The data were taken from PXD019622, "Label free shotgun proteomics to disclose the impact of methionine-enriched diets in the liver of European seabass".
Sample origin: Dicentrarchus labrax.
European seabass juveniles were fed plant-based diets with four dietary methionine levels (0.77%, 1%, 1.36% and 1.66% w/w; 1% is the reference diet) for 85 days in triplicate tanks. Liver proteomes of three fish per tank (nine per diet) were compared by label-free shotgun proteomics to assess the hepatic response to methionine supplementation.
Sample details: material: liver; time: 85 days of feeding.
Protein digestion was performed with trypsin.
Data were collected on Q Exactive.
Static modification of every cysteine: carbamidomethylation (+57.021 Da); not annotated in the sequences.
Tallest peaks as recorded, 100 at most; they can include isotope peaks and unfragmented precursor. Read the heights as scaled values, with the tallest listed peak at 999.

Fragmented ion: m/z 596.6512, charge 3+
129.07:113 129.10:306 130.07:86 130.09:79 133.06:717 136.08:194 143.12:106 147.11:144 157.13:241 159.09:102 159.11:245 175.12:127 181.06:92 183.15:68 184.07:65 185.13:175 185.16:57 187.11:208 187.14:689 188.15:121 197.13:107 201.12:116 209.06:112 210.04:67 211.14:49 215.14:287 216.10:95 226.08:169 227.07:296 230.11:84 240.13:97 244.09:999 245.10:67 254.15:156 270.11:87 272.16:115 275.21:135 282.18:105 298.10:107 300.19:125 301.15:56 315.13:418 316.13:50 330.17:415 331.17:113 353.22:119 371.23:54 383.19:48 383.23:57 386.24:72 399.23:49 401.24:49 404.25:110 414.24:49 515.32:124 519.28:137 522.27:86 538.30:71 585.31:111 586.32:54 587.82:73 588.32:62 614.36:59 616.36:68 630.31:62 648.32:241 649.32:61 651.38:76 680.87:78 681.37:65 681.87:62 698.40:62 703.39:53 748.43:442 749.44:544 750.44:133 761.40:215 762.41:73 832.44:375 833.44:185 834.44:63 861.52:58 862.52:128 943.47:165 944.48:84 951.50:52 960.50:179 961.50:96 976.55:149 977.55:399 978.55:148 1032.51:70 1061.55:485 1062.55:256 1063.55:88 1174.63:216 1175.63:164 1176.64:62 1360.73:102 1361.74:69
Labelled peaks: 244.09 = b2 | 1061.55 = y9 | 315.13 = b3 | 832.44 = y7 | 129.10 = y1-H2O | 227.07 = b2-NH3 | 1062.55 = y9+i | 648.32 = y5 | 1174.63 = y10 | 761.40 = y6 | 833.44 = y7+i | 960.50 = y8 | 226.08 = b2-H2O | 943.47 = y8-NH3 | 1175.63 = y10+i | 254.15 = int(AIS-H2O) | 147.11 = y1 | 519.28 = y4 | 275.21 = y2 | 300.19 = int(ISV) | 272.16 = int(AIS) | 404.25 = y3 | 298.10 = b3-NH3 | 282.18 = int(ISV-H2O) | 1360.73 = y12 | 961.50 = y8+i | 216.10 = a2 | 1063.55 = y9+2i | 522.27 = y9-H2O^2 | 944.48 = y8-NH3+i | 130.09 = y1-NH3 | 680.87 = y12^2 | 587.82 = y10^2 | 762.41 = y6+i | 386.24 = y3-H2O | 1361.74 = y12+i | 245.10 = b2+i | 681.37 = y12^2+i | 834.44 = y7+2i | 681.87 = y12^2+2i | 1176.64 = y10+2i | 588.32 = y10^2+i | 630.31 = y5-H2O | 649.32 = y5+i | 301.15 = int(TQA) | 371.23 = int(AISV) | 316.13 = b3+i | 414.24 = int(LTQA) | 401.24 = int(SVLT)
Match: DQAISVLTQAIEDEKK
Confidence: very strong
Competing matches: none close
Mods: none
Formula: C76H130N20O29
Mass error: +0.3 ppm
Explained intensity: 49%
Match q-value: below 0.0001
Protein: ATP synthase subunit b (atp5pb, A0A8C4I1W6)
Species: Dicentrarchus labrax
Stretches of unproven order: D1-Q2, S5-V6
Likely co-fragmented peptide: TLDLPIYVTR/2 at m/z 595.84, with 175.12 = y1 | 215.14 = b2 | 330.17 = b3 | 538.30 = y4 | 651.38 = y5 | 748.43 = y6 | 861.52 = y7 | 976.55 = y8